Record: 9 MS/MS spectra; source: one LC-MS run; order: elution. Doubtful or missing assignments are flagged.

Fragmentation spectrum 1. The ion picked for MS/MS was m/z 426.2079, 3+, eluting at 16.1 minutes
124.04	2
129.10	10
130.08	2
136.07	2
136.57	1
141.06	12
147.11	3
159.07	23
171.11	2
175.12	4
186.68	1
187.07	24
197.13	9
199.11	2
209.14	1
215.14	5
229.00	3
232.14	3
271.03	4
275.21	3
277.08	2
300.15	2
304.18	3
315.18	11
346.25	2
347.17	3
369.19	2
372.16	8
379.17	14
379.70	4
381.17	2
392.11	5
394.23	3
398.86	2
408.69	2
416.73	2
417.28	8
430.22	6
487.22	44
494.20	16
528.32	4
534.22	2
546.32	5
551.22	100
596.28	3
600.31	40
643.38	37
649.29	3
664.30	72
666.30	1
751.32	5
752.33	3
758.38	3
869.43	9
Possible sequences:
  ELM[+15.9949]EDPEAAKK	near certain
Backbone bonds with an ion: 7 of 10 | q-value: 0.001
Peak annotations:
124.04	2	?
129.10	10	y1-H2O
130.08	2	y1-NH3
136.07	2	?
136.57	1	?
141.06	12	?
147.11	3	y1
159.07	23	?
171.11	2	?
175.12	4	?
186.68	1	?
187.07	24	?
197.13	9	?
199.11	2	?
209.14	1	?
215.14	5	a2
229.00	3	?
232.14	3	?
271.03	4	?
275.21	3	y2
277.08	2	?
300.15	2	?
304.18	3	?
315.18	11	?
346.25	2	y3
347.17	3	?
369.19	2	?
372.16	8	b3-H2O
379.17	14	?
379.70	4	y7++
381.17	2	?
392.11	5	?
394.23	3	?
398.86	2	?
408.69	2	?
416.73	2	?
417.28	8	y4
430.22	6	?
487.22	44	?
494.20	16	?
528.32	4	y5-H2O
534.22	2	?
546.32	5	y5
551.22	100	?
596.28	3	?
600.31	40	?
643.38	37	y6
649.29	3	?
664.30	72	?
666.30	1	?
751.32	5	?
752.33	3	?
758.38	3	?
869.43	9	y8-H2O
Likely interfering peptide: GELGDM[+15.9949]GR [z=2] - 175.12 y1, 187.07 b2, 232.14 y2, 379.17 y3, 494.20 y4, 551.22 y5, 664.30 y6

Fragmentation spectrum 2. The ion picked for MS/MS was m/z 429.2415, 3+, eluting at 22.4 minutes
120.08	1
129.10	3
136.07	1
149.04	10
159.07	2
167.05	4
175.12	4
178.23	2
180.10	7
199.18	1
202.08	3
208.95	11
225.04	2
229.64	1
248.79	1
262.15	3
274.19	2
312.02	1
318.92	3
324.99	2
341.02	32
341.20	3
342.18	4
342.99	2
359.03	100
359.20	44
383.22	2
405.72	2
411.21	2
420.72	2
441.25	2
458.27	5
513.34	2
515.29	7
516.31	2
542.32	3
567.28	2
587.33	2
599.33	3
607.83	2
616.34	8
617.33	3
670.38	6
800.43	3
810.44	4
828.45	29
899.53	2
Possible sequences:
  GISESQLISPVR	long shot
Peak annotations:
120.08	1	?
129.10	3	?
136.07	1	?
149.04	10	?
159.07	2	?
167.05	4	?
175.12	4	y1
178.23	2	?
180.10	7	?
199.18	1	?
202.08	3	?
208.95	11	?
225.04	2	?
229.64	1	y4++
248.79	1	?
262.15	3	?
274.19	2	y2
312.02	1	?
318.92	3	?
324.99	2	?
341.02	32	?
341.20	3	?
342.18	4	?
342.99	2	?
359.03	100	?
359.20	44	?
383.22	2	?
405.72	2	?
411.21	2	?
420.72	2	?
441.25	2	y4-NH3
458.27	5	y4
513.34	2	?
515.29	7	?
516.31	2	?
542.32	3	?
567.28	2	?
587.33	2	?
599.33	3	?
607.83	2	?
616.34	8	?
617.33	3	?
670.38	6	?
800.43	3	?
810.44	4	b8-H2O
828.45	29	b8
899.53	2	y8

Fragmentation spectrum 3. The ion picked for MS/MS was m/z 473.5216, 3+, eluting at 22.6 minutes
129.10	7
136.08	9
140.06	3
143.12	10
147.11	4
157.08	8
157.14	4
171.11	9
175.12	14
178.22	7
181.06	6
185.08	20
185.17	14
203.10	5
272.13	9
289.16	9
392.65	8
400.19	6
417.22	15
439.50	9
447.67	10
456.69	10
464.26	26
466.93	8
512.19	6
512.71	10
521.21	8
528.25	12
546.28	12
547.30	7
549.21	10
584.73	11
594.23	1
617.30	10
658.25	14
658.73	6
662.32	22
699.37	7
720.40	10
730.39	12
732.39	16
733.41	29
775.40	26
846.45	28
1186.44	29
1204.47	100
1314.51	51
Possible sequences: unknown

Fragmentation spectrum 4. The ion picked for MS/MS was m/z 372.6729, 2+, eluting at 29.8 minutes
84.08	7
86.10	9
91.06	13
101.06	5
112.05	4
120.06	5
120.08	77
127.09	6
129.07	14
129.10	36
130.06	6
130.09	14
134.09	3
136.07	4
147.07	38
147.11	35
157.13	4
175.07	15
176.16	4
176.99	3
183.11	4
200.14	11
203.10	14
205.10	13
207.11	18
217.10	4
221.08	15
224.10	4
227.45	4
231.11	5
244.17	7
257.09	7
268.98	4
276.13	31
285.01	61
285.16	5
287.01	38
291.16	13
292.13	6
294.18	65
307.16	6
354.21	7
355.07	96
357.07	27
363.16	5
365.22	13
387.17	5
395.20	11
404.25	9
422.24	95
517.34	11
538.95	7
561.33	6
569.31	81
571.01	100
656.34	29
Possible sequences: no peptide assigned

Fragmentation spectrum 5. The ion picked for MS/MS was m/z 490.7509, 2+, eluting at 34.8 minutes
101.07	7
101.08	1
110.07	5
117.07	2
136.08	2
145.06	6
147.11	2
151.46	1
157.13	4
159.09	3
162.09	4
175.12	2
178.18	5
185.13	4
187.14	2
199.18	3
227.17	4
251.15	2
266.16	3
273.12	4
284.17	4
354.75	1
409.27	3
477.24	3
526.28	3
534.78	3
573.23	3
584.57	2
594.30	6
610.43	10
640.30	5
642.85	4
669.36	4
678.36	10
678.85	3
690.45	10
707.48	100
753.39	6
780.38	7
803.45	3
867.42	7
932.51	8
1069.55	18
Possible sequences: unassigned

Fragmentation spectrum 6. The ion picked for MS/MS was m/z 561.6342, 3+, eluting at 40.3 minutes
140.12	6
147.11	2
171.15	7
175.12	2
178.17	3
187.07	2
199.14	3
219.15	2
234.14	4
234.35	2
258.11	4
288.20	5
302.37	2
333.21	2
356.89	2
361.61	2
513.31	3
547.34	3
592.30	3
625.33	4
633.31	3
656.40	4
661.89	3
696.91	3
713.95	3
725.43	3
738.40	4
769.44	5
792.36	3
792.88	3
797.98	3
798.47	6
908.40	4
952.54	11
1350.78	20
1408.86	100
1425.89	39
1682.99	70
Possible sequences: unassigned

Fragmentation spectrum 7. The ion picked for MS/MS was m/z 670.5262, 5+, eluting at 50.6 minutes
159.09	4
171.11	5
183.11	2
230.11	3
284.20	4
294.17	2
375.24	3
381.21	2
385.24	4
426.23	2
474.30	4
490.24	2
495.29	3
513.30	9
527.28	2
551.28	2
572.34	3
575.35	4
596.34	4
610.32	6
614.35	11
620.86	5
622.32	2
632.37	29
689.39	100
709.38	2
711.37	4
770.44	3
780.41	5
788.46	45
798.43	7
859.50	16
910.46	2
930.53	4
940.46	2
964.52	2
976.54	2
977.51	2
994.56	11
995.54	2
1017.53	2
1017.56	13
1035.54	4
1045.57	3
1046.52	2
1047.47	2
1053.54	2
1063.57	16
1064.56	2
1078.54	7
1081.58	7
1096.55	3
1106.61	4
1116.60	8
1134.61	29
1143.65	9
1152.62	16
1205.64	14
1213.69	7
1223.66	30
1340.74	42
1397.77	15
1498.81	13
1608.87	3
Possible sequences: not identified

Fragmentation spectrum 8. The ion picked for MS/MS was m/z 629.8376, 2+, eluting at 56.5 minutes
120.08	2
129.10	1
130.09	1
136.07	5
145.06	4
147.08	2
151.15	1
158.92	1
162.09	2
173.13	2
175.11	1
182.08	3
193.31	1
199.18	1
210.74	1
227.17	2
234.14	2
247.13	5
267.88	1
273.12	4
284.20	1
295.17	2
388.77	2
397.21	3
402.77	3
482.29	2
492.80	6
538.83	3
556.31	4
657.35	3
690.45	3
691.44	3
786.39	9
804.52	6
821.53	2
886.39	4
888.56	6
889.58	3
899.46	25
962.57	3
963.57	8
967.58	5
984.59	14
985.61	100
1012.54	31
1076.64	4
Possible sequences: no peptide assigned

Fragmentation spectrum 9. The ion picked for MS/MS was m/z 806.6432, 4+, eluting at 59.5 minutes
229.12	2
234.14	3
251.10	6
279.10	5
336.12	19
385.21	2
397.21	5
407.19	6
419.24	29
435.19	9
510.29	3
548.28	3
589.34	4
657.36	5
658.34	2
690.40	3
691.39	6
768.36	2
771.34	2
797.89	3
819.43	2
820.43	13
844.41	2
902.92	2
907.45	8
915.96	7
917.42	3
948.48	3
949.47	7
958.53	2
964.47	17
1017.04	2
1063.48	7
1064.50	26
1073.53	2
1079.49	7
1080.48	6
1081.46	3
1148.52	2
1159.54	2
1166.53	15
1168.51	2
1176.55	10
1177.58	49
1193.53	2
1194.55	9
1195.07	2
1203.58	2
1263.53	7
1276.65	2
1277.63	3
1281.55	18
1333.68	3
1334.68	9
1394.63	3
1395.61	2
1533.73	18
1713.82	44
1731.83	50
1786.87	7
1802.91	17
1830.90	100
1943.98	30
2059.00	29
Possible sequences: unknown
Seems to contain ions of: DYGVLDEETGIPFR [z=2] - 279.10 b2, 336.12 b3, 419.24 y3, 435.19 b4, 690.40 y6, 948.48 y8

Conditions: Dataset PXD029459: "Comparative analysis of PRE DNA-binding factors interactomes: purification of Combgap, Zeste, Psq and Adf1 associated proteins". Species sampled: Drosophila melanogaster. The sample: strain: S2 cells; material: nuclear extract; extract: immunoprecipitation eluate. Digestion protease: trypsin. Mass spectrometer: Orbitrap Fusion Lumos.